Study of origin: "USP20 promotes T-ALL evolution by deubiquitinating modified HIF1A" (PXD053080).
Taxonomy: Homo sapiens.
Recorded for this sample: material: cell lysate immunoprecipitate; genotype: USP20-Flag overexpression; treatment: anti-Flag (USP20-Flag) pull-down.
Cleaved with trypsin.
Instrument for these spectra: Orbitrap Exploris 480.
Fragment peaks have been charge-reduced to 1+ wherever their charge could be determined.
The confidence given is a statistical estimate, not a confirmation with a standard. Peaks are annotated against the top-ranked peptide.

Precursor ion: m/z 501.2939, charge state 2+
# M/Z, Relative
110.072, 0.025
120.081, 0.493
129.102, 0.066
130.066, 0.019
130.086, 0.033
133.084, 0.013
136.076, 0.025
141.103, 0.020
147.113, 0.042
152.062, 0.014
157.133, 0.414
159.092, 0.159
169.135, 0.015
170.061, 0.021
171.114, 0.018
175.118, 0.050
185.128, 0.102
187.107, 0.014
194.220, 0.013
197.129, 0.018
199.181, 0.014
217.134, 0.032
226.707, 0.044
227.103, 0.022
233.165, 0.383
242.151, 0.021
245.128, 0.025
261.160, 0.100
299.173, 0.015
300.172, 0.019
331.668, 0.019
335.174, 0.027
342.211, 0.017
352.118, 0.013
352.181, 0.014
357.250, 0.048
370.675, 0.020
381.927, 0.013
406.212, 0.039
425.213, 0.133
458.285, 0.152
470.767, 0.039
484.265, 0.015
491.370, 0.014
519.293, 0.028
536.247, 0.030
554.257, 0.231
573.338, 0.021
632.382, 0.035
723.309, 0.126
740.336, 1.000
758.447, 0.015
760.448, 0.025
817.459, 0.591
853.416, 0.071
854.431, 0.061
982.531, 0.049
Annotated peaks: y1 (147.11), y3 (335.17), y4 (406.21), y5 (519.29), y6 (632.38), y8 (760.45), y9 (817.46), b2 (185.13), b3 (242.15), b4 (299.17), y1-H2O (129.10), y1-NH3 (130.09), a2 (157.13)
Peptide call: AIGGALLAGMK
ID confidence: almost certain
Close rivals: n/a
Modified residues: none
Molecular formula: C44H80N12O12S
Theoretical neutral mass: 1000.5739 Da
Explained intensity: 28%
Backbone bonds with an ion: 8 of 10
Protein: Protein SCO1 homolog, mitochondrial (SCO1, O75880)
Organism: Homo sapiens
Neutral mass: 1000.573 Da
Residues whose order the peaks leave open: A1-I2, G9-M10